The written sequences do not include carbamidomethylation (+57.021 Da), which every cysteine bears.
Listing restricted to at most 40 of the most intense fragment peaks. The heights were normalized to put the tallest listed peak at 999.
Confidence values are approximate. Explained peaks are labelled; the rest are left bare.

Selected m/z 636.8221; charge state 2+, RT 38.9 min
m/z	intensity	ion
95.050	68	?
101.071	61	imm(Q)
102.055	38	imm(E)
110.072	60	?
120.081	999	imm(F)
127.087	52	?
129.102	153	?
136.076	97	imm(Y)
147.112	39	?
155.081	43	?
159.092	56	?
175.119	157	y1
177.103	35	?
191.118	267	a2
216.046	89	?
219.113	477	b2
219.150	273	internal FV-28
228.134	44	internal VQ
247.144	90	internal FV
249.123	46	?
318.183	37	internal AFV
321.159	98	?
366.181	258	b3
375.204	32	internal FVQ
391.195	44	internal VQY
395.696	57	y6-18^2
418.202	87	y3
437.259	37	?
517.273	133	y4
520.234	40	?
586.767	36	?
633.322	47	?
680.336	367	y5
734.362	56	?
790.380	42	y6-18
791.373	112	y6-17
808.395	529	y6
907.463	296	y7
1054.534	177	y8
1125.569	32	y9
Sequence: FAFVQYVNER (0.99)
Modified residues: none
Chemical formula: C60H85N15O16
Calculated mass: 1271.6299 Da
Precursor mass error: -0.2 ppm
Share of listed intensity explained: 83%
Bond coverage: 8 of 9
Protein match: Heterogeneous nuclear ribonucleoproteins C1/C2 (HNRNPC, P07910)
Location: 52-61
Species: Homo sapiens
Measured neutral mass: 1271.630 Da

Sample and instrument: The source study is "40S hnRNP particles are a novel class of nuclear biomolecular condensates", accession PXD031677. Source species: Homo sapiens. The enzyme used for digestion was trypsin.